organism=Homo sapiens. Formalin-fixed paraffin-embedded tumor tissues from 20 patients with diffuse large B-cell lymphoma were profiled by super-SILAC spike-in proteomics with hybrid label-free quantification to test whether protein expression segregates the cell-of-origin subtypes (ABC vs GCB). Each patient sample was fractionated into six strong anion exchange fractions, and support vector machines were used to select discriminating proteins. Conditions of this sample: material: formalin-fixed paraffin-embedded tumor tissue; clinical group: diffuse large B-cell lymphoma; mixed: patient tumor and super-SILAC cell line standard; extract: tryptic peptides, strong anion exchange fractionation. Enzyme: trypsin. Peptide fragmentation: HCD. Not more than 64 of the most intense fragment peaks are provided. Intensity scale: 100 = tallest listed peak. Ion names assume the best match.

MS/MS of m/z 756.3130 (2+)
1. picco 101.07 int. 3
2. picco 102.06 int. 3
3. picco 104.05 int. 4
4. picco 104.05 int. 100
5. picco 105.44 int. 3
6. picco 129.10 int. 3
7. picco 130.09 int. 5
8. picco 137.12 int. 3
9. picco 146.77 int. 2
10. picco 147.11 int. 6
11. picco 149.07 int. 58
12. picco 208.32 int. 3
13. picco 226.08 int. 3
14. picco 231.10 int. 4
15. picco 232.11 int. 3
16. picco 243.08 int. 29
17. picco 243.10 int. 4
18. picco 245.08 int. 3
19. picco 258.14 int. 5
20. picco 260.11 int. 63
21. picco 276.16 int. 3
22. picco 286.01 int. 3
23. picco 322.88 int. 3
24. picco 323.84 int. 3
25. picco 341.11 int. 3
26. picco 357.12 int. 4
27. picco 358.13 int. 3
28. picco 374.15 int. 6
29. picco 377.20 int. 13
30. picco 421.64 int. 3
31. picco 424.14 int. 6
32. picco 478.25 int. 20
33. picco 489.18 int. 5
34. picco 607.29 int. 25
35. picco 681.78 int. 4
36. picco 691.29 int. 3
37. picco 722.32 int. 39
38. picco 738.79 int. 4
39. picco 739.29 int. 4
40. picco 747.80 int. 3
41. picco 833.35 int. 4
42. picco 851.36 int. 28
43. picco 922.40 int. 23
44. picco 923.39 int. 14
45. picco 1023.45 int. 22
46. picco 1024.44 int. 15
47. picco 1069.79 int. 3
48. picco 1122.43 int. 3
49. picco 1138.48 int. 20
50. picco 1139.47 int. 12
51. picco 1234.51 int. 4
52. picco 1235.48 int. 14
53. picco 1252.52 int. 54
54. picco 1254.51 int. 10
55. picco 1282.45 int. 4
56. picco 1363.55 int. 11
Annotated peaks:
101.07: Imm-Q
102.06: Imm-E
104.05: Imm-M
129.10: y1-H2O
130.09: y1-NH3
147.11: y1
231.10: internal ET
232.11: a2
243.08: b2-NH3
245.08: internal EN[Deamidated]
258.14: y2-H2O
260.11: b2
276.16: y2
357.12: b3-NH3
358.13: internal QND
374.15: b3
377.20: y3
478.25: y4
489.18: b4
607.29: y5
681.78: y12-H2O^2
722.32: y6
747.80: parent-NH3^2
833.35: y7-H2O
851.36: y7
922.40: y8
1023.45: y9
1234.51: y11-H2O
1252.52: y11
1363.55: y12-NH3
Proposed sequence: MQNDTAEN[Deamidated]ETTEK (99%)
Calculated monoisotopic mass: 1510.6093 Da | Mass error: +1.4 ppm | Intensity explained: 71% | Protein: Caldesmon (CALD1, Q05682) | Organism: Homo sapiens | Neutral mass: 1510.611 Da